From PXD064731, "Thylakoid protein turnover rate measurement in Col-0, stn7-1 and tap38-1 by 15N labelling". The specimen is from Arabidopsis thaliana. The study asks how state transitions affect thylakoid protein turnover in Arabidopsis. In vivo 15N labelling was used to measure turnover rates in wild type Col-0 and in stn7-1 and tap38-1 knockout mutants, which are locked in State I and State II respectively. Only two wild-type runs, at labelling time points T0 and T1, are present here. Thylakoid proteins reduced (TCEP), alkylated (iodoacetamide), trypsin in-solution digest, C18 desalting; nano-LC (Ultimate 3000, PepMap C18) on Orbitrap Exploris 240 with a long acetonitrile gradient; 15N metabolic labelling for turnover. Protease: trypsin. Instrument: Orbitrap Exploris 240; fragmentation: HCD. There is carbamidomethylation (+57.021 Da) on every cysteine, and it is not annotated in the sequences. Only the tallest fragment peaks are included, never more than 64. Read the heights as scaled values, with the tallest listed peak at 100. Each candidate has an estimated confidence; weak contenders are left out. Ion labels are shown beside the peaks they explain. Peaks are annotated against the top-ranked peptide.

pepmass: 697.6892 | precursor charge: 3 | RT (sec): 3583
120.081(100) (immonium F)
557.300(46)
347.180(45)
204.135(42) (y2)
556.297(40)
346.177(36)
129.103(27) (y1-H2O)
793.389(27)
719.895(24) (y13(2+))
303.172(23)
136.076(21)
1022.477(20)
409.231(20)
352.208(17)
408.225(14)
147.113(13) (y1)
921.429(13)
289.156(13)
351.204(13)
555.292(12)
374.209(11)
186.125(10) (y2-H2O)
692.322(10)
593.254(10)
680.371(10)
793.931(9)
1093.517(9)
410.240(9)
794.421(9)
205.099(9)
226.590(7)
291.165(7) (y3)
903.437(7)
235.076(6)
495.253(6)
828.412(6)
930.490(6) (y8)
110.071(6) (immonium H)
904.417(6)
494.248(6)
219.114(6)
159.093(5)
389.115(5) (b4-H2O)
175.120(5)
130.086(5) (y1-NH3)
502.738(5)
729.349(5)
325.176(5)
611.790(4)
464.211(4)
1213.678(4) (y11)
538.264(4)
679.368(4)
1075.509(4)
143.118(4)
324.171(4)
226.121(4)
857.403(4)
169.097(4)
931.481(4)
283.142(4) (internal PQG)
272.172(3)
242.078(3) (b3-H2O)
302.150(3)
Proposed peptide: GDSM[Oxidation]VFPQGLLHFQLNSGK (0.90)
Elemental formula: C93H143N25O28S; Neutral mass: 2090.046 Da; Residues whose order the peaks leave open: G1-F6, P7-Q8, G9-L11, H12-N16